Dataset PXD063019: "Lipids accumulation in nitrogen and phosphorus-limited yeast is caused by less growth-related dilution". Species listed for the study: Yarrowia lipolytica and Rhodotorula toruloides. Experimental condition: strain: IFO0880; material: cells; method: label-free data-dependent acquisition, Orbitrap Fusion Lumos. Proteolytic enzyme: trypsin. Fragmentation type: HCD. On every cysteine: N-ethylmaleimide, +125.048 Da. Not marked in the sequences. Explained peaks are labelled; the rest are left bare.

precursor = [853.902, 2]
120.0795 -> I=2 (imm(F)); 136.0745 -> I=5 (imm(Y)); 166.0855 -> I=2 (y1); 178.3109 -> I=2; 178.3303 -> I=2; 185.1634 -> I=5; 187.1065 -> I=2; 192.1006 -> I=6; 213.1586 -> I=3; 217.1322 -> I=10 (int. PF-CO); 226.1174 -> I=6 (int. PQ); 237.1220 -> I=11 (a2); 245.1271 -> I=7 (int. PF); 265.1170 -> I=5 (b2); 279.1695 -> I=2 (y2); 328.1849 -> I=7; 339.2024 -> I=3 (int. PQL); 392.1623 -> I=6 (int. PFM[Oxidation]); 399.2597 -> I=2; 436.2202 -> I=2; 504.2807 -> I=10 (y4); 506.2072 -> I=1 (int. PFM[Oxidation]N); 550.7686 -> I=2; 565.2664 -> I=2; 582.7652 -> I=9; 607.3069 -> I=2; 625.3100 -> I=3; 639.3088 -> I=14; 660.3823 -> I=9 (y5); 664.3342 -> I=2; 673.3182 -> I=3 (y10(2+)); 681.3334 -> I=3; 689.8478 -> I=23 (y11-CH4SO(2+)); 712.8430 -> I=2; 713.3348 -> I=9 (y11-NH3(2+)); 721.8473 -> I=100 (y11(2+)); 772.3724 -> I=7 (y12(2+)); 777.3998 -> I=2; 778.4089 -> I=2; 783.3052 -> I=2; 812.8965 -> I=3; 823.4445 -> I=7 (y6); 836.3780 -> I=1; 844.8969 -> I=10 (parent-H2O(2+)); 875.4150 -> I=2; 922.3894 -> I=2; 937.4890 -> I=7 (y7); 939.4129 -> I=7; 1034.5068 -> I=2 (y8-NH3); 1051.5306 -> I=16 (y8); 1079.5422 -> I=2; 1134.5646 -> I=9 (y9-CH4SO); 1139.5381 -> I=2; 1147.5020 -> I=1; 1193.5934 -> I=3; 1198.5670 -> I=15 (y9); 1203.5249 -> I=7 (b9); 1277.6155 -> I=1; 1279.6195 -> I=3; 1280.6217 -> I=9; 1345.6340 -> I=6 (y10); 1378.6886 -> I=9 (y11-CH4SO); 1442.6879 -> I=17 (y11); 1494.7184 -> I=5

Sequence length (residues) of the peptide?
Residue count: 13.

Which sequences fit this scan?
  YTPFM[Oxidation]NNYRPQLF - 0.99

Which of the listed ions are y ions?
y1, y2, y4, y5, y6, y7, y8, y9, y10, y11 and y12.

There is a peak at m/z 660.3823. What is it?
The signal at m/z 660.3823 is annotated y5: the last 5 residues (RPQLF), charge 1+.